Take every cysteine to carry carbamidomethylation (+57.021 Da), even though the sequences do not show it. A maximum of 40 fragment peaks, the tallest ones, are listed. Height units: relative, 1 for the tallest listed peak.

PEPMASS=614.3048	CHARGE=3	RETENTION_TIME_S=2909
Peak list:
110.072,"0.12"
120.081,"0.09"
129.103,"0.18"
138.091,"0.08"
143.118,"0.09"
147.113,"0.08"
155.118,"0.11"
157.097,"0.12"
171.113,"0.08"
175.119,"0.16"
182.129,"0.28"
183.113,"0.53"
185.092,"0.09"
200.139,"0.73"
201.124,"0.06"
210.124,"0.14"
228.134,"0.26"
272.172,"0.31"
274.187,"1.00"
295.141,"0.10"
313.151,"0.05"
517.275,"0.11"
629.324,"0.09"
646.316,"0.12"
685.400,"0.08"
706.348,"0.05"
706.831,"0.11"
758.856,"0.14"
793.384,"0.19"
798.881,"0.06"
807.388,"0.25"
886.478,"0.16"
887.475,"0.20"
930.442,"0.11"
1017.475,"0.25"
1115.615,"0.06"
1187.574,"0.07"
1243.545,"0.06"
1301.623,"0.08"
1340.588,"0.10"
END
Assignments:
  175.119 y1
  274.187 y2
  517.275 y5
  646.316 y6
  793.384 y7
  930.442 y8
  1017.475 y9
  1187.574 y11
  1301.623 y12
  758.856 y14++
  807.388 y15++
  228.134 b2
  706.831 y13-NH3++
  798.881 y15-NH3++
  210.124 b2-H2O
  200.139 a2
  143.118 int. GI-CO
  157.097 int. PS-CO
  171.113 int. GI
  183.113 int. IS-H2O
  185.092 int. PS
  201.124 int. IS
  295.141 int. PSQ-H2O
  313.151 int. PSQ
  110.072 H immonium
  120.081 F immonium
Assignment: QVPSQNGISHFEAGDVR
Reliability: 99%
Also possible: none close
Modifications: none
Chemical formula: C78H121N25O27
Theoretical neutral mass: 1839.8864 Da
Matched intensity: 74%
Cleavages seen: 11 of 16
Protein: Photosystem I reaction center subunit V, chloroplastic (LOC101263732, A0A3Q7HIP8)
Measured neutral mass: 1839.893 Da

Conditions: This one is from Solanum lycopersicum. The proteins had been digested by trypsin. Instrument used: Q Exactive.